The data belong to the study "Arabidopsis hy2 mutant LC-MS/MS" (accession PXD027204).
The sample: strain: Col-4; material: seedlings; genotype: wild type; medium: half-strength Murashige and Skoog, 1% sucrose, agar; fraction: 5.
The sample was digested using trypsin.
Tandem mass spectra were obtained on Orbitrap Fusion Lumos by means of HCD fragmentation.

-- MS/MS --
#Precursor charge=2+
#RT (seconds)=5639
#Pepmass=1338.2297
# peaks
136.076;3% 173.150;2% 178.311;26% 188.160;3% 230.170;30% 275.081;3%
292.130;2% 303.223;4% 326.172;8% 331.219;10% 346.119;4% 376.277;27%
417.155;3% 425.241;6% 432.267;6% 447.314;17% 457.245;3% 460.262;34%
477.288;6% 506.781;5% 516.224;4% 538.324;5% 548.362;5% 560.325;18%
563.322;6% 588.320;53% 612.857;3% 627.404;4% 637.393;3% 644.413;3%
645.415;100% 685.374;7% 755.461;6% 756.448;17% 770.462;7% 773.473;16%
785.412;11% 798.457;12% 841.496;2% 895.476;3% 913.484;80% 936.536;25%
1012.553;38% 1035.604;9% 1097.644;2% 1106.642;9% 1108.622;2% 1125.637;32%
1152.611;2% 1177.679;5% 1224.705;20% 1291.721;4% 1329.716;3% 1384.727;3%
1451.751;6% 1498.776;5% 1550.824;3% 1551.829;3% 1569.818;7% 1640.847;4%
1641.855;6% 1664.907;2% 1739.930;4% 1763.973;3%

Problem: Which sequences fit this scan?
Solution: [TMT6plex]-TEQPLDVLVC[Carbamidomethyl]NAAVYQPTAK[TMT6plex]
Chance of being right: 99%

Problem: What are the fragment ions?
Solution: 376.277 = y1, 447.314 = y2, 548.362 = y3, 645.415 = y4, 773.473 = y5, 936.536 = y6, 1035.604 = y7, 1106.642 = y8, 1177.679 = y9, 1291.721 = y10, 1451.751 = y11, 1550.824 = y12, 331.219 = b1, 460.262 = b2, 588.320 = b3, 685.374 = b4, 798.457 = b5, 913.484 = b6, 1012.553 = b7, 1125.637 = b8, 1224.705 = b9, 1384.727 = b10, 1498.776 = b11, 1569.818 = b12, 1640.847 = b13, 1739.930 = b14, 627.404 = y4-H2O, 755.461 = y5-H2O, 756.448 = y5-NH3, 895.476 = b6-H2O, 303.223 = a1, 432.267 = a2, 560.325 = a3, 770.462 = a5, 1097.644 = a8, 1329.716 = precursor-NH3++, 275.081 = C[Carbamidomethyl]N internal, 292.130 = YQ internal, 326.172 = PLD internal, 346.119 = C[Carbamidomethyl]NA internal, 417.155 = C[Carbamidomethyl]NAA internal, 425.241 = PLDV internal, 538.324 = PLDVL internal, 637.393 = PLDVLV internal, 136.076 = imm(Y), 230.170 = intact tag, 1551.829 = y12 iso1, 1641.855 = b13 iso1

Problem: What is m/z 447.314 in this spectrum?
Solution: m/z 447.314 corresponds to y2, i.e. the last 2 residues (AK), charge 1+.

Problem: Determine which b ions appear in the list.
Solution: b1, b2, b3, b4, b5, b6, b7, b8, b9, b10, b11, b12, b13 and b14.

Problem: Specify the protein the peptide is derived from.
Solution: Protochlorophyllide reductase C, chloroplastic (PORC, O48741), residues 164 to 183; number of other genes with the same peptide: 1.

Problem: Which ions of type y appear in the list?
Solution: y1, y2, y3, y4, y5, y6, y7, y8, y9, y10, y11 and y12.